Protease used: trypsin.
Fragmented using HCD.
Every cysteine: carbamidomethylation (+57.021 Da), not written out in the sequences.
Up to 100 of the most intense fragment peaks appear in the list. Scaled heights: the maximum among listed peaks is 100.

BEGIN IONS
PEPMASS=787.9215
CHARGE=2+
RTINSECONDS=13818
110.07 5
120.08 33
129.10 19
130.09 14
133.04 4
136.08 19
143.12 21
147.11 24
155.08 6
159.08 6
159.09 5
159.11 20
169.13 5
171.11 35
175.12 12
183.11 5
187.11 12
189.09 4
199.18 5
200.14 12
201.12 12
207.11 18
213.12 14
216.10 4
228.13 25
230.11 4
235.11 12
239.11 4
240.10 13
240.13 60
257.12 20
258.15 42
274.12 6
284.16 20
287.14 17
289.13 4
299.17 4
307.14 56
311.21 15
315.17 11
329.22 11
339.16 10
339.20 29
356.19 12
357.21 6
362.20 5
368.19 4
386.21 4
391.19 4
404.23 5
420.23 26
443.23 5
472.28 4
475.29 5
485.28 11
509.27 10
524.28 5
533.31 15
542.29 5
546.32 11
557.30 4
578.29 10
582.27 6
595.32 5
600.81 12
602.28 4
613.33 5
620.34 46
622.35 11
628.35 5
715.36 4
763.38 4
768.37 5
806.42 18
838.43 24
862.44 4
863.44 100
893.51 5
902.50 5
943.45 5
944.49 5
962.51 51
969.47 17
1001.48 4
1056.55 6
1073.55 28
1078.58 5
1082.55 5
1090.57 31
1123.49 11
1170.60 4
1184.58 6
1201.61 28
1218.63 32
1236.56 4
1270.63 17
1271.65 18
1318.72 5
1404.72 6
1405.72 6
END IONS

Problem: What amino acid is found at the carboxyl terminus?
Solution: Residue: lysine (K).

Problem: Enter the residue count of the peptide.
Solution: Residue count: 14.

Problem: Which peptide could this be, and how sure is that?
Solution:
1. VASVQQVGWSLLCK	firm, 99%

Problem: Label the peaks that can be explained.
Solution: y1 = 147.11 | y2 = 307.14 | y3 = 420.23 | y4 = 533.31 | y5 = 620.34 | y6 = 806.42 | y7 = 863.44 | y8 = 962.51 | y9 = 1090.57 | y10 = 1218.63 | y12 = 1404.72 | b2 = 171.11 | b3 = 258.15 | b4 = 357.21 | b5 = 485.28 | b6 = 613.33 | y1-H2O = 129.10 | y1-NH3 = 130.09 | y2-H2O = 289.13 | y9-NH3 = 1073.55 | y10-NH3 = 1201.61 | y10-H2O^2 = 600.81 | b3-H2O = 240.13 | b4-H2O = 339.20 | b6-H2O = 595.32 | a2 = 143.12 | a4 = 329.22 | int(AS) = 159.08 | int(SV-CO) = 159.11 | int(SL-H2O) = 183.11 | int(SV) = 187.11 | int(VQ-CO) = 200.14 | int(SL) = 201.12 | int(VQ) = 228.13 | int(QQ) = 257.12 | int(WS) = 274.12 | int(SVQ) = 315.17 | int(VQQ) = 356.19 | int(ASVQ) = 386.21 | int(SVQQ) = 443.23 | Imm-C(cam) = 133.04 | Imm-W = 159.09 | y12 isotope = 1405.72

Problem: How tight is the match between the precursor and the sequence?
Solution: -0.1 ppm, based on a calculated m/z of 787.9216.

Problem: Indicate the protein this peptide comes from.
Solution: Leucine-rich repeat serine/threonine-protein kinase 2 (LRRK2, Q5S007), residues 74 to 87.

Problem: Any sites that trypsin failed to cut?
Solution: None were missed.